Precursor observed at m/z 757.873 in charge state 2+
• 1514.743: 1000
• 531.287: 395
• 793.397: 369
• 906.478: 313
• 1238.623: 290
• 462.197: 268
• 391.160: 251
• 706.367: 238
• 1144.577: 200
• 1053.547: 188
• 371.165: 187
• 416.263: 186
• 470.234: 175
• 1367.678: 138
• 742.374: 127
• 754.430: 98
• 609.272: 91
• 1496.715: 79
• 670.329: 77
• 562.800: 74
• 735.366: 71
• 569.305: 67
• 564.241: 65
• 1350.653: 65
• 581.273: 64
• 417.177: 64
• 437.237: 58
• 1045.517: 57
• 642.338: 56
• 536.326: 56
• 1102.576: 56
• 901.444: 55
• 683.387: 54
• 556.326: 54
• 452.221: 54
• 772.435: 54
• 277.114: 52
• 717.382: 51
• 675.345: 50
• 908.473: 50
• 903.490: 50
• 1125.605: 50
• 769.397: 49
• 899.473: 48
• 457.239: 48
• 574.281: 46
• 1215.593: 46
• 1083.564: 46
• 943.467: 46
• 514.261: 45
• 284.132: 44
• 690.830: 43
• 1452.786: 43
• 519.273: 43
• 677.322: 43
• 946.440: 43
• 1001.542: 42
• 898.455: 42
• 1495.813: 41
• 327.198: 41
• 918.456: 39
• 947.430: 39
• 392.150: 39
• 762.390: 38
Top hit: FENAFLSHVVSQH
Confidence in the match: 0.99
Modified residues: none | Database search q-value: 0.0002 | Protein match: ATP synthase F(1) complex subunit alpha, mitochondrial (ATP5F1A, P25705) | Protein positions: 507-519 | Precursor neutral mass: 1513.731 Da | Order taken from the database: Q12-H13
Fragment annotation:
• 1514.743: 1000 precursor+
• 531.287: 395 ?
• 793.397: 369 y7+
• 906.478: 313 y8+
• 1238.623: 290 y11+
• 462.197: 268 b4+
• 391.160: 251 b3+
• 706.367: 238 y6+
• 1144.577: 200 b10+
• 1053.547: 188 y9+
• 371.165: 187 y3+
• 416.263: 186 ?
• 470.234: 175 y4+
• 1367.678: 138 y12+
• 742.374: 127 ?
• 754.430: 98 ?
• 609.272: 91 b5+
• 1496.715: 79 ?
• 670.329: 77 ?
• 562.800: 74 y10++
• 735.366: 71 ?
• 569.305: 67 y5+
• 564.241: 65 ?
• 1350.653: 65 y12-NH3+
• 581.273: 64 a5+
• 417.177: 64 ?
• 437.237: 58 ?
• 1045.517: 57 b9+
• 642.338: 56 ?
• 536.326: 56 ?
• 1102.576: 56 ?
• 901.444: 55 ?
• 683.387: 54 ?
• 556.326: 54 ?
• 452.221: 54 y4-H2O+
• 772.435: 54 ?
• 277.114: 52 b2+
• 717.382: 51 ?
• 675.345: 50 y12-H2O++
• 908.473: 50 ?
• 903.490: 50 ?
• 1125.605: 50 ?
• 769.397: 49 ?
• 899.473: 48 ?
• 457.239: 48 ?
• 574.281: 46 ?
• 1215.593: 46 ?
• 1083.564: 46 ?
• 943.467: 46 ?
• 514.261: 45 b9-H2O++
• 284.132: 44 y2+
• 690.830: 43 ?
• 1452.786: 43 ?
• 519.273: 43 ?
• 677.322: 43 ?
• 946.440: 43 b8+
• 1001.542: 42 ?
• 898.455: 42 ?
• 1495.813: 41 ?
• 327.198: 41 ?
• 918.456: 39 ?
• 947.430: 39 ?
• 392.150: 39 ?
• 762.390: 38 ?

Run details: Sample species: Homo sapiens. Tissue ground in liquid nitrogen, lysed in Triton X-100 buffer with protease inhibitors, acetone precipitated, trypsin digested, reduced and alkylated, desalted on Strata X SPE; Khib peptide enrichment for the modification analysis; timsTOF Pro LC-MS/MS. Proteolysis was carried out with trypsin. Instrument = timsTOF Pro. Note that fragments of known charge are reported as if singly charged.